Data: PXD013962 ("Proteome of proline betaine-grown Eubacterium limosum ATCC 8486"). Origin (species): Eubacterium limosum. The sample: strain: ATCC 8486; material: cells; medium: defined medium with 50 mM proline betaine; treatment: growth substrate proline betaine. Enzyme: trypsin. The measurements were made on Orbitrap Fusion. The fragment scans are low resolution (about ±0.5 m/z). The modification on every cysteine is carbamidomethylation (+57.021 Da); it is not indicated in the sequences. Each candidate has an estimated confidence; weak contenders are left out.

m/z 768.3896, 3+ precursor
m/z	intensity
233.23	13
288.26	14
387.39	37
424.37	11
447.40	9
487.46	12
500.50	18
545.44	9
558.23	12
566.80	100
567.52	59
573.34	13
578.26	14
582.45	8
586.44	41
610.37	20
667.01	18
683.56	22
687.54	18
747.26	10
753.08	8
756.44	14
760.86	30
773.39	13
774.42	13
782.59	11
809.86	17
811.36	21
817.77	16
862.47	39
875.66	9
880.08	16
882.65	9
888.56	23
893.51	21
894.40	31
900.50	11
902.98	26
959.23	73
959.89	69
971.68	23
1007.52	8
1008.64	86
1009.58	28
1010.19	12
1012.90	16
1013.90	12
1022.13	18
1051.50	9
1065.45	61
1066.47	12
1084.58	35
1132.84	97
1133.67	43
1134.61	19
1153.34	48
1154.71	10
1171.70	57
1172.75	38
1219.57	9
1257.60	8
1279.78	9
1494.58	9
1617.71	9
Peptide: FIYGTTGACLSPFDSWLVLR (confidence 99%)
Modified residues: only the fixed ones
Molecular formula: C108H159N25O29S
Precursor mass error: +0.6 ppm
Cleavages seen: 15 of 19
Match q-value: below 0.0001
Precursor neutral mass: 2302.147 Da
Interpreted peaks: {"233.23": "a2", "288.26": "y2", "387.39": "y3", "424.37": "b3", "500.50": "y4", "566.80": "y9++", "582.45": "b5", "586.44": "b11++", "610.37": "y10++", "667.01": "y11++", "683.56": "b6", "747.26": "y12++", "773.39": "y6 or y13-H2O++", "782.59": "y13++", "809.86": "b15++", "811.36": "y14++ or b8", "888.56": "y7", "893.51": "b16-H2O++", "959.23": "b17++", "971.68": "b9", "1008.64": "b18++", "1022.13": "y18++", "1065.45": "b19++", "1084.58": "b10", "1132.84": "y9", "1133.67": "y9 isotope", "1171.70": "b11", "1172.75": "b11 isotope", "1617.71": "b15"}